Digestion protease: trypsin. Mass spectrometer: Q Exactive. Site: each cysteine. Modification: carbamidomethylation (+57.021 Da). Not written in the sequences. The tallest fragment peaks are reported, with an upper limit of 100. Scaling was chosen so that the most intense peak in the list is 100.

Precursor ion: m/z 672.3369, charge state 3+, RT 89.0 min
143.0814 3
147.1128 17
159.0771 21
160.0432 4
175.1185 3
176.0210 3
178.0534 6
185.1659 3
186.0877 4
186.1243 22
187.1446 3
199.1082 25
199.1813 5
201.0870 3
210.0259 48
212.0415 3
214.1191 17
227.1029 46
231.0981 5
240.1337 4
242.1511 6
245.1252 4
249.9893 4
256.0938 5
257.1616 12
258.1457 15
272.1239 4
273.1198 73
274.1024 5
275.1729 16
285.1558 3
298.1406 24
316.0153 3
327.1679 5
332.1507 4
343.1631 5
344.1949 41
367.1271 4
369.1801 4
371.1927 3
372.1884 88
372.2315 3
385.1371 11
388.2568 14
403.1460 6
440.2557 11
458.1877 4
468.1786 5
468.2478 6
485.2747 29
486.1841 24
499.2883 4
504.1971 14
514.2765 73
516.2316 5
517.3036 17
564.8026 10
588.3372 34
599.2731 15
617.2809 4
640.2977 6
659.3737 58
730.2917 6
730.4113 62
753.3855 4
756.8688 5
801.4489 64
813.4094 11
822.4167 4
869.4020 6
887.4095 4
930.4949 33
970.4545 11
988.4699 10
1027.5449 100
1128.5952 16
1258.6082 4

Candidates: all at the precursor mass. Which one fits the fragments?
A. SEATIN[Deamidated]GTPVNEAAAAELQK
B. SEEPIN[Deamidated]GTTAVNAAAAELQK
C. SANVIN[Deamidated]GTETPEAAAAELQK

Answer: C
The b and y ions that match come to 10 for A, 8 for B and 20 for C.

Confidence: 90%
Explained peaks: 143.0814 (internal AA) | 147.1128 (y(1)) | 159.0771 (b(2)) | 186.0877 (internal AN) | 186.1243 (internal NV-CO) | 199.1082 (internal TP) | 201.0870 (internal EA) | 214.1191 (internal NV) | 227.1029 (internal PE) | 231.0981 (internal TE) | 242.1511 (internal LQ) | 245.1252 (a(3)) | 256.0938 (b(3)-NH3) | 257.1616 (y(2)-H2O) | 258.1457 (y(2)-NH3) | 272.1239 (internal EAA) | 273.1198 (b(3)) | 274.1024 (internal N[Deamidated]GT) | 275.1729 (y(2)) | 285.1558 (internal ANV) | 298.1406 (internal PEA) | 343.1631 (internal EAAA) | 344.1949 (a(4)) | 369.1801 (internal PEAA) | 371.1927 (internal ELQ) | 372.1884 (b(4)) | 388.2568 (y(3)) | 403.1460 (internal N[Deamidated]GTE) | 468.2478 (b(5)-NH3) | 485.2747 (b(5)) | 499.2883 (y(4)-H2O) | 514.2765 (y(10)(2+)) | 517.3036 (y(4)) | 564.8026 (y(11)(2+)) | 588.3372 (y(5)) | 640.2977 (b(7)-NH3) | 659.3737 (y(6)) | 730.4113 (y(7)) | 756.8688 (y(15)-H2O(2+)) | 801.4489 (y(8)) | 813.4094 (y(16)-H2O(2+)) | 822.4167 (y(16)(2+)) | 869.4020 (b(9)-H2O) | 887.4095 (b(9)) | 930.4949 (y(9)) | 970.4545 (b(10)-H2O) | 988.4699 (b(10)) | 1027.5449 (y(10)) | 1128.5952 (y(11))